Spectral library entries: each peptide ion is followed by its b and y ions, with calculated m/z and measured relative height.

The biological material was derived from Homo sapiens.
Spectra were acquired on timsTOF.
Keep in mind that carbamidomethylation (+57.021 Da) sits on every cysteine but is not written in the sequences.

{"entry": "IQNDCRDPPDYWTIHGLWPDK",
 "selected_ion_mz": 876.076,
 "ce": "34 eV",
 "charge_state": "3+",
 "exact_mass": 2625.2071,
 "data": [[242.150, 51, "b2"], [262.140, 35, "y2"], [359.193, 100, "y3"], [471.220, 52, "b4"], [533.788, 79, "y9++"], [545.272, 41, "y4"], [606.259, 44, "b10++"], [658.356, 19, "y5"], [708.359, 36, "y11++"], [715.377, 41, "y6"], [852.436, 21, "y7"], [862.925, 42, "y14++"], [902.378, 25, "b7"], [920.439, 53, "y15++"], [956.426, 53, "b15++"], [965.520, 54, "y8"], [984.937, 38, "b16++"], [1066.568, 24, "y9"], [1078.505, 28, "y17++"], [1134.518, 51, "b18++"], [1136.018, 30, "y18++"], [1183.045, 47, "b19++"], [1211.511, 26, "b10"], [1252.647, 34, "y10"], [1257.069, 65, "y20++"], [1415.711, 38, "y11"]]}

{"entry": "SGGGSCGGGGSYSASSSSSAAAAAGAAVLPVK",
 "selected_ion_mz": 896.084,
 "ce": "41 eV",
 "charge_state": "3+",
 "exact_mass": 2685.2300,
 "data": [[343.234, 56, "y3"], [346.136, 51, "b5"], [413.263, 53, "y9++"], [456.318, 97, "y4"], [555.386, 85, "y5"], [563.188, 47, "b7"], [620.209, 100, "b8"], [626.424, 79, "y6"], [697.461, 38, "y7"], [734.252, 59, "b10"], [754.482, 60, "y8"], [821.284, 44, "b11"], [825.519, 62, "y9"], [896.556, 69, "y10"], [967.594, 62, "y11"], [984.348, 48, "b12"], [1038.631, 38, "y12"], [1071.380, 44, "b13"], [1142.417, 55, "b14"], [1229.449, 26, "b15"]]}

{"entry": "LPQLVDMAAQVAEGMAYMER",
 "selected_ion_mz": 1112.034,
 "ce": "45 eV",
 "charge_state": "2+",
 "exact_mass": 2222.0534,
 "data": [[435.202, 64, "y3"], [452.287, 46, "b4"], [551.355, 80, "b5"], [598.265, 43, "y4"], [666.382, 44, "b6"], [669.302, 77, "y5"], [797.423, 30, "b7"], [857.364, 100, "y7"], [868.460, 88, "b8"], [939.497, 68, "b9"], [986.407, 34, "y8"], [1057.444, 80, "y9"], [1067.555, 97, "b10"], [1156.513, 91, "y10"], [1166.624, 44, "b11"], [1237.661, 31, "b12"], [1284.571, 41, "y11"], [1355.608, 36, "y12"], [1423.725, 23, "b14"], [1554.766, 44, "b15"], [1557.686, 29, "y14"]]}

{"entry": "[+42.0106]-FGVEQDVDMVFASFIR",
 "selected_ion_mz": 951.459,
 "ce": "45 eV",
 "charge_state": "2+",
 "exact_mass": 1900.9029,
 "data": [[346.176, 100, "b3"], [475.219, 66, "b4"], [522.303, 35, "y4"], [603.277, 24, "b5"], [718.304, 48, "b6"], [740.409, 48, "y6"], [817.373, 50, "b7"], [839.477, 84, "y7"], [970.518, 48, "y8"], [1085.545, 52, "y9"], [1184.613, 18, "y10"], [1299.640, 40, "y11"]]}

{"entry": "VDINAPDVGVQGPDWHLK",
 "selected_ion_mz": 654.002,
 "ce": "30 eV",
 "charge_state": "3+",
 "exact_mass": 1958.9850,
 "data": [[328.187, 42, "b3"], [397.256, 18, "y3"], [442.230, 36, "b4"], [513.267, 23, "b5"], [540.285, 43, "y9++"], [618.330, 36, "y11++"], [698.362, 14, "y5"], [724.370, 99, "y13++"], [725.346, 19, "b7"], [759.889, 100, "y14++"], [795.415, 22, "y6"], [816.910, 37, "y15++"], [850.905, 29, "b16++"], [852.436, 60, "y7"], [873.452, 56, "y16++"], [881.436, 26, "b9"], [980.495, 37, "y8"], [980.505, 17, "b10"]]}

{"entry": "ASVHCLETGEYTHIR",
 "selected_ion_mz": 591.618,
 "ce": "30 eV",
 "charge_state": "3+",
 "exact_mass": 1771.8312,
 "data": [[213.135, 49, "y3++"], [263.658, 71, "y4++"], [288.203, 34, "y2"], [345.190, 41, "y5++"], [395.204, 22, "b4"], [399.184, 38, "b7++"], [409.711, 43, "y6++"], [425.262, 94, "y3"], [438.222, 45, "y7++"], [449.708, 61, "b8++"], [478.219, 53, "b9++"], [488.746, 72, "y8++"], [526.310, 72, "y4"], [542.740, 41, "b10++"], [553.267, 44, "y9++"], [555.234, 27, "b5"], [609.809, 37, "y10++"], [668.318, 44, "b6"], [689.373, 82, "y5"], [689.825, 22, "y11++"], [758.354, 37, "y12++"], [797.361, 38, "b7"], [799.867, 54, "b14++"], [807.888, 35, "y13++"], [818.416, 82, "y6"], [851.404, 48, "y14++"], [875.437, 100, "y7"], [898.409, 32, "b8"], [955.430, 27, "b9"], [976.485, 56, "y8"], [1084.473, 30, "b10"], [1105.527, 15, "y9"], [1218.611, 25, "y10"], [1247.536, 21, "b11"], [1378.642, 30, "y11"]]}

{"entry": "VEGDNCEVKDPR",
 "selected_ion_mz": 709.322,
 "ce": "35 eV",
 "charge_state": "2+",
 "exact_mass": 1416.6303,
 "data": [[229.118, 34, "b2"], [272.172, 100, "y2"], [387.199, 21, "y3"], [515.210, 40, "b5"], [515.294, 42, "y4"], [614.362, 50, "y5"], [675.240, 20, "b6"], [743.405, 20, "y6"], [903.351, 35, "b8"], [903.435, 18, "y7"], [1017.478, 22, "y8"], [1031.446, 16, "b9"], [1132.505, 29, "y9"], [1146.473, 57, "b10"], [1189.527, 13, "y10"], [1318.569, 18, "y11"]]}

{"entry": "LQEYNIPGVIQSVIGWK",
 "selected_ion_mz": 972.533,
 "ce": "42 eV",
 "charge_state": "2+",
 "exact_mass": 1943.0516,
 "data": [[242.150, 91, "b2"], [333.192, 44, "y2"], [371.193, 27, "b3"], [390.214, 33, "y3"], [503.298, 51, "y4"], [534.256, 85, "b4"], [602.366, 33, "y5"], [648.299, 45, "b5"], [689.398, 69, "y6"], [761.383, 100, "b6"], [817.457, 18, "y7"], [858.436, 57, "b7"], [930.541, 35, "y8"], [1014.525, 22, "b9"], [1029.609, 26, "y9"], [1086.631, 26, "y10"], [1127.609, 33, "b10"], [1183.683, 79, "y11"], [1296.767, 48, "y12"], [1410.810, 32, "y13"], [1554.853, 23, "b14"]]}

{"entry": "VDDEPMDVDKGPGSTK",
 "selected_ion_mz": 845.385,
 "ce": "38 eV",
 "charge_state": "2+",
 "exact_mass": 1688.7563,
 "data": [[459.172, 100, "b4"], [489.267, 44, "y5"], [546.288, 91, "y6"], [556.225, 27, "b5"], [687.265, 45, "b6"], [789.410, 40, "y8"], [802.292, 36, "b7"], [1003.505, 39, "y10"], [1016.388, 48, "b9"], [1144.483, 32, "b10"], [1231.599, 39, "y12"]]}